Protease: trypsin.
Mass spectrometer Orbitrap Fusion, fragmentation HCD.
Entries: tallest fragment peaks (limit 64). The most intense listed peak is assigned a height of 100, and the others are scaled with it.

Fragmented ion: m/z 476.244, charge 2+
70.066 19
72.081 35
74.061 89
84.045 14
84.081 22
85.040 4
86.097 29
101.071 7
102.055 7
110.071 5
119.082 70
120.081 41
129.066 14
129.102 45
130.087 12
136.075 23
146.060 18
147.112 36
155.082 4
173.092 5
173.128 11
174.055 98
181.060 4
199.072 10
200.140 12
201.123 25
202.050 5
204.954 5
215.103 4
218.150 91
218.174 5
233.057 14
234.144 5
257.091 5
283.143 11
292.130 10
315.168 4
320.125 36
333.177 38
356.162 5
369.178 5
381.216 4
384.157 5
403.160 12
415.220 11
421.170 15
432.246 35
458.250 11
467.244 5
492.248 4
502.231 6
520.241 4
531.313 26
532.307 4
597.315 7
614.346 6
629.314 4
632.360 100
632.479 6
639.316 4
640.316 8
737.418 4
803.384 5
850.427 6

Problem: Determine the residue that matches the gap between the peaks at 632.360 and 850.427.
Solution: The peaks are 218.067 apart, matching tryptophan (W) with dioxidation with residue mass 218.069.

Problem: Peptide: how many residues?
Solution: It contains 8 residues.

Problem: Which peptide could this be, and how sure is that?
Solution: TW[Dioxidation]TVVDAK
Probability: 90%

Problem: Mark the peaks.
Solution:
| m/z | ion |
|---|---|
| 72.081 | Imm-V |
| 74.061 | a1 |
| 84.081 | Imm-K-NH3 |
| 129.102 | y1-H2O |
| 130.087 | y1-NH3 |
| 147.112 | y1 |
| 200.140 | y2-H2O |
| 201.123 | y2-NH3 |
| 215.103 | int(VD) |
| 218.150 | y2 |
| 292.130 | a2 |
| 315.168 | y3-H2O |
| 320.125 | b2 |
| 333.177 | y3 |
| 403.160 | b3-H2O |
| 415.220 | y4-NH3 |
| 421.170 | b3 |
| 432.246 | y4 |
| 492.248 | a4 |
| 502.231 | b4-H2O |
| 520.241 | b4 |
| 531.313 | y5 |
| 614.346 | y6-H2O |
| 632.360 | y6 |
| 850.427 | y7 |

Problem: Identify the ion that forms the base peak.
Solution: The signal at m/z 632.360 is annotated y6: the last 6 residues (TVVDAK), charge 1+.